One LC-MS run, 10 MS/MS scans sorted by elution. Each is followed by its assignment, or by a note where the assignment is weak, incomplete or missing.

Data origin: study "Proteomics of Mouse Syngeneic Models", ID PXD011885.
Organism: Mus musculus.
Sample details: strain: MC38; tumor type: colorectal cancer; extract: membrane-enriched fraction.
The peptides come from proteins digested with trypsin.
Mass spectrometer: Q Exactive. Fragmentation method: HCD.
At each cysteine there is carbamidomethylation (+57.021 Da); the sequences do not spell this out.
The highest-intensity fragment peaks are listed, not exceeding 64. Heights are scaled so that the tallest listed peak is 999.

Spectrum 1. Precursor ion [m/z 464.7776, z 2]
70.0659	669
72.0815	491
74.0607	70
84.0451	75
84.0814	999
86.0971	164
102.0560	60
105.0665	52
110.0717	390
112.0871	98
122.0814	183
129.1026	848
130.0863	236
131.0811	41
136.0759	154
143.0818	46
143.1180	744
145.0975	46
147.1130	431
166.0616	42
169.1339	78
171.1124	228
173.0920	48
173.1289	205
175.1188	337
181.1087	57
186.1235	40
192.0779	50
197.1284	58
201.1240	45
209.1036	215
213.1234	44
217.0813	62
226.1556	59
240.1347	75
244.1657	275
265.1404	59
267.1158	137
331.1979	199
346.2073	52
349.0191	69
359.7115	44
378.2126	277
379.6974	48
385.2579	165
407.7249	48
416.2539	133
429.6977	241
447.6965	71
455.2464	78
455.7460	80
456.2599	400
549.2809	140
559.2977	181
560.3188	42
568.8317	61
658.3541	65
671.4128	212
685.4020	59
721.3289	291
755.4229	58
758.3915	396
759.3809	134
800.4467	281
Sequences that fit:
1. KEAAVVSPK [99%]
Chemical formula: C41H73N11O13
Mass error: +1.8 ppm
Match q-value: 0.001
Neutral mass: 927.541 Da
Fragment annotation: {"70.0659": "imm. P", "72.0815": "imm. V", "84.0451": "imm. E-H2O", "84.0814": "imm. K-NH3", "102.0560": "imm. E", "129.1026": "y1-H2O", "130.0863": "y1-NH3", "147.1130": "y1", "226.1556": "y2-H2O", "240.1347": "b2-H2O", "244.1657": "y2", "331.1979": "y3", "456.2599": "prec-NH3^2", "671.4128": "y7", "800.4467": "y8"}

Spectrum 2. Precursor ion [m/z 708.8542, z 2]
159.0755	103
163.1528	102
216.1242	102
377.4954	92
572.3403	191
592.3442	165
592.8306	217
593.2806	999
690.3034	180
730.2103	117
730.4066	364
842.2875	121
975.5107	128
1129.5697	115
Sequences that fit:
1. ASEGPSSAASPAGTVK [90%]
Chemical formula: C58H97N17O24
Mass error: +3.3 ppm
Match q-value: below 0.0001
Neutral mass: 1415.694 Da
Fragment annotation: {"159.0755": "b2", "572.3403": "y6", "730.4066": "y8", "975.5107": "y11", "1129.5697": "y13"}

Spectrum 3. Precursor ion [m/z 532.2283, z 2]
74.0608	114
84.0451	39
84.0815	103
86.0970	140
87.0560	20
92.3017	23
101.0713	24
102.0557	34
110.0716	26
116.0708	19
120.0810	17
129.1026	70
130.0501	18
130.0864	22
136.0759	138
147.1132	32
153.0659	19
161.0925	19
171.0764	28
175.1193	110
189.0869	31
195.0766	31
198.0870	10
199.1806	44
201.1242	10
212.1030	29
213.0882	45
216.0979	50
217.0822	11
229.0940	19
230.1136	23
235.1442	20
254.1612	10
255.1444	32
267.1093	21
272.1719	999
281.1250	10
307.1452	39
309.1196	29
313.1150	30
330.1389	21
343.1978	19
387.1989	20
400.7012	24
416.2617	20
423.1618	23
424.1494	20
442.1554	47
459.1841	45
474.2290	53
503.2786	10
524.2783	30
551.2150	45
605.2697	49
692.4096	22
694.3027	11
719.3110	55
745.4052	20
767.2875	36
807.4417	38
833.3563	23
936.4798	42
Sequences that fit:
1. [Acetyl]-STNNMSDPR [99%]
Chemical formula: C40H66N14O18S
Mass error: +1.9 ppm
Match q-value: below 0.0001
Neutral mass: 1062.442 Da
Fragment annotation: {"74.0608": "imm. T", "87.0560": "imm. N", "102.0557": "a1", "130.0501": "b1", "175.1193": "y1", "198.0870": "internal TN-H2O", "213.0882": "b2-H2O", "216.0979": "internal TN", "229.0940": "internal NN", "254.1612": "y2-H2O", "255.1444": "y2-NH3", "272.1719": "y2", "330.1389": "internal TNN", "387.1989": "y3", "442.1554": "b4-NH3", "459.1841": "b4", "474.2290": "y4", "605.2697": "y5", "719.3110": "y6", "833.3563": "y7"}

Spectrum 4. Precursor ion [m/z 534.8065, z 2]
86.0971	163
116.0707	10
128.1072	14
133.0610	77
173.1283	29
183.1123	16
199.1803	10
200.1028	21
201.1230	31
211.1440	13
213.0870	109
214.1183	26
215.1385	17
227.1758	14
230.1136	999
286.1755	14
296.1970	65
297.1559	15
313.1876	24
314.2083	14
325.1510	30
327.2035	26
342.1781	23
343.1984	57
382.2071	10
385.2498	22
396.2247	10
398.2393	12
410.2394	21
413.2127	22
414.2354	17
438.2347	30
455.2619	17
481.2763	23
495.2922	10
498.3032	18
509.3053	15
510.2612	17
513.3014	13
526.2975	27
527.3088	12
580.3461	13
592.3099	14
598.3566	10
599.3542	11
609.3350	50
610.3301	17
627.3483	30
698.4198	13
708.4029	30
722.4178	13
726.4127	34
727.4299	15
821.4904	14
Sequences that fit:
1. TQVIEHITK [75%]
2. TQIVEHITK [15%]
Neutral mass: 1067.598 Da
Fragment annotation (top candidate): {"86.0971": "imm. L/I", "213.0870": "b2-NH3", "215.1385": "internal IT", "230.1136": "b2", "481.2763": "y4-NH3", "498.3032": "y4", "526.2975": "prec-NH3^2", "609.3350": "y5-H2O", "610.3301": "y5-NH3", "627.3483": "y5", "722.4178": "y6-H2O", "821.4904": "y7-H2O"}

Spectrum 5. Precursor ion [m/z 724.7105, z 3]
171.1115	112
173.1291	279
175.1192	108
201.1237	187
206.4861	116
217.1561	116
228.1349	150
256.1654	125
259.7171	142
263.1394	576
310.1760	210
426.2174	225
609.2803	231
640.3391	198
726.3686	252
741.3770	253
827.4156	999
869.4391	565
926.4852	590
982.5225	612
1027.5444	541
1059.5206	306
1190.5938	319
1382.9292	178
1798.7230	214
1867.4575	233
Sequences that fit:
1. KEIDPGTQLYTVTSSLEYK [99%]
Chemical formula: C97H154N22O34
Mass error: +4.5 ppm
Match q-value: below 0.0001
Neutral mass: 2171.110 Da
Fragment annotation: {"173.1291": "internal TV-CO", "201.1237": "internal TV", "310.1760": "y2", "426.2174": "b8-H2O^2", "640.3391": "b6", "726.3686": "y6", "741.3770": "b7", "827.4156": "y7", "869.4391": "b8", "926.4852": "y8", "982.5225": "b9", "1027.5444": "y9", "1190.5938": "y10"}

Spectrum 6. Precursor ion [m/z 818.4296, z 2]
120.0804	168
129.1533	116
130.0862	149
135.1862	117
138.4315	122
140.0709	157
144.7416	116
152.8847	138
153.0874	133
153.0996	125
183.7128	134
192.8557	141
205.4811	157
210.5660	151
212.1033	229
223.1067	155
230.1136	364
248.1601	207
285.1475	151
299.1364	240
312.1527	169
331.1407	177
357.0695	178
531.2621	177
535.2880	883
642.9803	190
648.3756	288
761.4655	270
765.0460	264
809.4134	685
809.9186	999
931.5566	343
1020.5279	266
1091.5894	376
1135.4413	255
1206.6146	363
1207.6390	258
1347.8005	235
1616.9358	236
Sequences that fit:
1. QTSLDCGILITWTK [99%]
Chemical formula: C72H118N18O23S
Mass error: +6.6 ppm
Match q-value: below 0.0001
Neutral mass: 1634.845 Da
Fragment annotation: {"130.0862": "y1-NH3", "212.1033": "b2-H2O", "230.1136": "b2", "248.1601": "y2", "299.1364": "b3-H2O", "331.1407": "internal CGI", "535.2880": "y4", "648.3756": "y5", "761.4655": "y6", "809.4134": "prec-H2O^2", "809.9186": "prec-NH3^2", "931.5566": "y8", "1091.5894": "y9", "1206.6146": "y10"}

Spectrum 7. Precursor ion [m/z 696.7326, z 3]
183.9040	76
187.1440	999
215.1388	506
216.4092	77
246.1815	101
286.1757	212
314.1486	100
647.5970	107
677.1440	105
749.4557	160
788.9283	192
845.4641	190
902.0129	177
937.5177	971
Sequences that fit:
1. TLALLDREEQAVYNLLVK [90%]
Chemical formula: C94H158N24O29
Mass error: +6.4 ppm
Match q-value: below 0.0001
Neutral mass: 2087.176 Da
Fragment annotation: {"187.1440": "a2", "215.1388": "b2", "246.1815": "y2", "286.1757": "b3", "749.4557": "y6", "788.9283": "y13^2", "845.4641": "y14^2", "902.0129": "y15^2", "937.5177": "y16^2"}

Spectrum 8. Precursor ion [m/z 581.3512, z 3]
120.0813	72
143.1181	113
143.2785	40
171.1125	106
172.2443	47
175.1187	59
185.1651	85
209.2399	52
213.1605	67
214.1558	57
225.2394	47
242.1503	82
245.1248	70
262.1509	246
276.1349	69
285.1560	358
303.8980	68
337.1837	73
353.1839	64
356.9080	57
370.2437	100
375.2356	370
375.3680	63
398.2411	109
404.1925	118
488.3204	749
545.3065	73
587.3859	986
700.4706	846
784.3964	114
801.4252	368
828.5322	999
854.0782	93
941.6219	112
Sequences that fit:
1. VANIFQQIQLVLLSR [99%]
Chemical formula: C80H136N22O21
Mass error: +3.9 ppm
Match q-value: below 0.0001
Neutral mass: 1741.032 Da
Fragment annotation: {"120.0813": "imm. F", "143.1181": "a2", "171.1125": "b2", "175.1187": "y1", "185.1651": "internal LV-CO", "213.1605": "internal LV", "214.1558": "internal QI-CO", "242.1503": "internal QI", "245.1248": "y2-NH3", "262.1509": "y2", "276.1349": "internal FQ", "285.1560": "b3", "370.2437": "a4", "375.2356": "y3", "398.2411": "b4", "404.1925": "internal FQQ", "488.3204": "y4", "545.3065": "b5", "587.3859": "y5", "700.4706": "y6", "784.3964": "b7-NH3", "801.4252": "b7", "828.5322": "y7", "941.6219": "y8"}

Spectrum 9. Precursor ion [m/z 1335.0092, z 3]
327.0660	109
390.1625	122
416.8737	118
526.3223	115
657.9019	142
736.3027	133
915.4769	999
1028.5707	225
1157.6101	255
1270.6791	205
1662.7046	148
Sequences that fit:
1. TGLSGLEIGVLVNNVGMSYEYPEYFLEIPDLDNTIK [60%]
Neutral mass: 4002.006 Da
Fragment annotation: {"915.4769": "y8", "1028.5707": "y9", "1157.6101": "y10", "1270.6791": "y11"}

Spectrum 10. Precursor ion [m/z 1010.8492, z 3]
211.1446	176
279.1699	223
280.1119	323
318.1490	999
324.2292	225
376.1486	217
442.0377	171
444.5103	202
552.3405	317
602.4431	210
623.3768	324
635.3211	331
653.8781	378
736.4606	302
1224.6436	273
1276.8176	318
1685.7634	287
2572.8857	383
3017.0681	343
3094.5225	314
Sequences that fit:
1. LPIIDIAPYDIGGPDQEFGVDIGPVCFL [60%]
Neutral mass: 3029.526 Da
Fragment annotation: {"211.1446": "b2", "279.1699": "y2", "324.2292": "b3", "376.1486": "internal PYD", "552.3405": "b5", "623.3768": "internal PIIDIA", "635.3211": "y5", "736.4606": "b7"}